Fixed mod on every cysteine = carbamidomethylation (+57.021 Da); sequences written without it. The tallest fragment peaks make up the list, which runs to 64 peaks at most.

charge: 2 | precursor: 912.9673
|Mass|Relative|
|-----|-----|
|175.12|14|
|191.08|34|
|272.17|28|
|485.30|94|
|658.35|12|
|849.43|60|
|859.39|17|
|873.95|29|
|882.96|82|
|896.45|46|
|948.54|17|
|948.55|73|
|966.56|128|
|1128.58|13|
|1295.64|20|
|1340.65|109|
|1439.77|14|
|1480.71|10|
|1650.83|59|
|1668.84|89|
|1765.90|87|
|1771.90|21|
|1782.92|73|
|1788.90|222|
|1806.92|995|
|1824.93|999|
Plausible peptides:
- NAAESGITDLRPDGRPR (prob. 90%)
Mods: none
Elemental formula: C74H125N27O27
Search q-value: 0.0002
Stretches of unproven order: N1-E4, S5-D9, L10-R11, P12-D13, G14-R15
Annotated peaks:
y1	175.12
y2	272.17
y4	485.30
b9	859.39
y8-H2O	948.55
y8	966.56
b11	1128.58
b13	1340.65
y13	1439.77
b16	1650.83
parent	1824.93

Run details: Sample from Streptomyces rimosus subsp. rimosus. Recorded for this sample: material: cells. Proteins were digested with trypsin. MS/MS acquired on Q Exactive HF. Note that fragments of known charge are reported as if singly charged.